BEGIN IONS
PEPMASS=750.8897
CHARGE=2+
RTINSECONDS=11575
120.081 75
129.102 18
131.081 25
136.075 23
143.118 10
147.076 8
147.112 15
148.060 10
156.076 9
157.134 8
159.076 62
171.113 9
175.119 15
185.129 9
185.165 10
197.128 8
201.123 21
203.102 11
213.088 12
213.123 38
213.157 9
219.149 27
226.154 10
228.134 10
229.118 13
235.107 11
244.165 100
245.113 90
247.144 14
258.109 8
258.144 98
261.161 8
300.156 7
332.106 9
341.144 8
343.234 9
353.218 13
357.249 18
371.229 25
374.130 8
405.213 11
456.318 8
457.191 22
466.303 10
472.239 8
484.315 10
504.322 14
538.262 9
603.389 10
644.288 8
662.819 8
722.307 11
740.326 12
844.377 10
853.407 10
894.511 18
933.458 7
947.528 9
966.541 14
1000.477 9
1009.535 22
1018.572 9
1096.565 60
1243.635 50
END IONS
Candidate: SAVFSDGSFVFIPK
Match confidence: 0.99
PTMs: none | Chemical formula: C72H105N15O20 | Calculated monoisotopic mass: 1499.7660 Da | Precursor mass error: -0.8 ppm | Matched intensity: 55% | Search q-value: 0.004 | Residues whose order the peaks leave open: S1-A2, G7-F9
Peak identities: [(147.112, "y1 +K"), (244.165, "y2 +P"), (357.249, "y3 +I"), (504.322, "y4 +F"), (603.389, "y5 +V"), (894.511, "y8 +GSF"), (1009.535, "y9 +D"), (1096.565, "y10 +S"), (1243.635, "y11 +F"), (159.076, "b2 +SA"), (258.144, "b3 +V"), (405.213, "b4 +F"), (129.102, "y1-H2O"), (226.154, "y2-H2O"), (131.081, "a2"), (143.118, "int AV-CO"), (171.113, "int AV"), (219.149, "int VF-CO"), (235.107, "int FS"), (247.144, "int VF"), (261.161, "int FI"), (120.081, "Imm-F")]

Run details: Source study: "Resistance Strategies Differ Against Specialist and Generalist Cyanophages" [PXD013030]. Sample details: organism: Synechococcus; treatment: cyanophage infection. The digesting enzyme was trypsin. Fragmentation by HCD; spectra measured on Q Exactive.